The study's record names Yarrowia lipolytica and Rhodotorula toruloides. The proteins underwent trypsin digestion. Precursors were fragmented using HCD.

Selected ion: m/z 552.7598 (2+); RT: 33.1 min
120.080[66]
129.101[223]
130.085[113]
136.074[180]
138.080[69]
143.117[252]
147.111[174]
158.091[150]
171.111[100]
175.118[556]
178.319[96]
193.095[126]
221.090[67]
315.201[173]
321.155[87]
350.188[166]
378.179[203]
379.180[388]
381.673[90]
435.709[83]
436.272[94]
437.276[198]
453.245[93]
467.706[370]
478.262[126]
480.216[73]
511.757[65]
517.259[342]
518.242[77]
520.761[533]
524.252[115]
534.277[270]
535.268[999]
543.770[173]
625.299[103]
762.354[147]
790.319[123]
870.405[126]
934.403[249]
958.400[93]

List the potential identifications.
GLGDHM[Oxidation]YPAK (99%)

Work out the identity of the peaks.
129.101 [y1-H2O], 130.085 [y1-NH3], 136.074 [immonium Y], 143.117 [a2], 147.111 [y1], 171.111 [b2], 315.201 [y3], 435.709 [y8-CH4SO^2], 467.706 [y8^2], 478.262 [y4], 480.216 [b5], 520.761 [parent-CH4SO^2], 524.252 [y9^2], 625.299 [y5], 762.354 [y6], 790.319 [b7], 870.405 [y8-CH4SO], 934.403 [y8], 958.400 [b9]

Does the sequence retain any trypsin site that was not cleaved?
No.

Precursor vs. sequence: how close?
Taking 552.7608 as the calculated m/z, the error equals -1.7 ppm.

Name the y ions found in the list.
y1, y3, y4, y5, y6, y8 and y9.

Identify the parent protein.
Plasma membrane ATPase (Rt10032_c17g5871, A0A511KQR0, Rhodotorula toruloides), residues 606 to 615; it is shared, with other genes numbering 2.